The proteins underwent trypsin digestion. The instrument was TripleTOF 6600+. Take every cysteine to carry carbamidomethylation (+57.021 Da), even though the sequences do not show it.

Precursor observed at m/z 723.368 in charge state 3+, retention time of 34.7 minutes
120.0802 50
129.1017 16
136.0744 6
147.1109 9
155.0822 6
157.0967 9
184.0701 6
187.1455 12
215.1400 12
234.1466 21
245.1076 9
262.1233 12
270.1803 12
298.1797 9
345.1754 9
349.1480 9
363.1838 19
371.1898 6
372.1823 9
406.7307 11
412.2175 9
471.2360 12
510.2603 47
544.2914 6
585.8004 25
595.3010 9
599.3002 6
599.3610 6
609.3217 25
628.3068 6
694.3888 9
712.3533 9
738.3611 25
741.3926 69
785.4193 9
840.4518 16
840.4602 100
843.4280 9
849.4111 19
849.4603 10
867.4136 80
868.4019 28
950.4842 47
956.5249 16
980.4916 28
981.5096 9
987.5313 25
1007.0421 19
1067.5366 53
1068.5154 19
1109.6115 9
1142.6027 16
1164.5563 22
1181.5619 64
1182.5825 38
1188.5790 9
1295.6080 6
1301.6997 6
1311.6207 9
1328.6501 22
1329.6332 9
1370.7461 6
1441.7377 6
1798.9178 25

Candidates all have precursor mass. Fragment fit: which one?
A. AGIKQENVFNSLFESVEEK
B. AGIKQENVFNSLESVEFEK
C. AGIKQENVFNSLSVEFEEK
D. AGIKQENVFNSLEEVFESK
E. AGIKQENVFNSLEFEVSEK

Answer: D

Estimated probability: 0.99
Peaks accounted for: 840.4602 -> b8, 867.4136 -> y7, 741.3926 -> b7, 1181.5619 -> y10, 1067.5366 -> y9, 120.0802 -> immonium F, 510.2603 -> y4, 980.4916 -> y8, 987.5313 -> b9, 585.8004 -> b11-H2O++, 609.3217 -> y5, 738.3611 -> y6, 1164.5563 -> y10-NH3, 1328.6501 -> y11, 234.1466 -> y2, 849.4111 -> y7-H2O, 363.1838 -> y3, 129.1017 -> y1-H2O, 147.1109 -> y1, 345.1754 -> y3-H2O, 412.2175 -> b8-NH3++, 1188.5790 -> b11, 1311.6207 -> y11-NH3, 1301.6997 -> b12
Likely interfering peptide: GVITTQAENIWLHMDIISK (3+), giving 157.0967 -> b2, 270.1803 -> b3, 956.5249 -> y8, 1142.6027 -> y9, 1798.9178 -> y15